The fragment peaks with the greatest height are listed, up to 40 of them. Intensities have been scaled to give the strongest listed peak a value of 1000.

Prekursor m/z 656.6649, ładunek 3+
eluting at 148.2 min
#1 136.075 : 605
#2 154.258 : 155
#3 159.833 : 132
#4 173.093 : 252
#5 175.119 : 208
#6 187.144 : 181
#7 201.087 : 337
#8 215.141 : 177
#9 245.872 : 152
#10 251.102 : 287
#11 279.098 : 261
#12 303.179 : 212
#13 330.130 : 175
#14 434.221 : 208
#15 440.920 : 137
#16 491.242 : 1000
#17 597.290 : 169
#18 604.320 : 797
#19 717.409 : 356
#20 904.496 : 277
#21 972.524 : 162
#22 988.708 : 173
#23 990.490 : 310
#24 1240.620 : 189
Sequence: AEEALTISYGSELIGMQR, 0.99
Mods: none
Calculated monoisotopic mass: 1966.9670 Da
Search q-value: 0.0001
Precursor neutral mass: 1966.973 Da
Fragment ions: {"175.119": "y1", "303.179": "y2", "434.221": "y3", "491.242": "y4", "604.320": "y5", "717.409": "y6", "990.490": "y9", "1240.620": "y11", "201.087": "b2", "330.130": "b3", "597.290": "b6-H2O", "173.093": "a2", "187.144": "int LT-CO", "215.141": "int LT", "251.102": "int SY", "136.075": "immonium Y"}

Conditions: Source species: Arabidopsis thaliana. Recorded for this sample: material: seedlings; time: 8 days growth, 6 h biotin labelling; medium: liquid medium; extract: streptavidin-purified biotinylated proteins, on-bead trypsin digest. Protein digestion was performed with trypsin. MS used: Q Exactive Plus.